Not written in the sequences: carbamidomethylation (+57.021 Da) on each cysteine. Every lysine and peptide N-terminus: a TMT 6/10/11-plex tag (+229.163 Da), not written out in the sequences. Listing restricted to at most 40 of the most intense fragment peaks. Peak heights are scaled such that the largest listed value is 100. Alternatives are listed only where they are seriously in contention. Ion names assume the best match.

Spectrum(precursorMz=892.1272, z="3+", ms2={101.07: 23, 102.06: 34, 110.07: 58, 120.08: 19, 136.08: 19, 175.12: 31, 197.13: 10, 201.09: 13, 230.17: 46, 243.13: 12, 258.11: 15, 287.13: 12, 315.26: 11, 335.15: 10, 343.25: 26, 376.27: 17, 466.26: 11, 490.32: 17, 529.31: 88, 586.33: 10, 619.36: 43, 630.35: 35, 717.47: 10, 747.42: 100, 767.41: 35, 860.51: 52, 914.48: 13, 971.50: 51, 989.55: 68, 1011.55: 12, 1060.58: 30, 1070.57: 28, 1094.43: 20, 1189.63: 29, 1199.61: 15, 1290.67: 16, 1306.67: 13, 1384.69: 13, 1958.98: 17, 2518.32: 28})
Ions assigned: 175.12 is y1; 529.31 is y5; 630.35 is y6; 767.41 is y7; 914.48 is y8; 971.50 is y9; 1070.57 is y10; 1199.61 is y11; 1384.69 is y13; 343.25 is b1; 490.32 is b2; 619.36 is b3; 747.42 is b4; 860.51 is b5; 989.55 is b6; 1060.58 is b7; 1189.63 is b8; 1290.67 is b9; 315.26 is a1; 201.09 is EA internal; 243.13 is LE internal; 258.11 is EQ internal; 287.13 is TGQ internal; 101.07 is immonium Q; 102.06 is immonium E; 110.07 is immonium H; 120.08 is immonium F; 230.17 is whole tag
ID: LFEQLEAETGQEVGFHTPGSLR
How sure: firm, 99%
Also possible: nothing close
Modifications: only the fixed ones
Calculated monoisotopic mass: 2673.3601 Da
Precursor error: -0.1 ppm
Protein's organism: Nematostella vectensis
Neutral mass: 2673.360 Da

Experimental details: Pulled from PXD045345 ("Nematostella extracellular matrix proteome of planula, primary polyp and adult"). Species sampled: Nematostella vectensis. Sample details: material: decellularized mesoglea (extracellular matrix). Digestion was done with trypsin. Spectrometer: Q Exactive.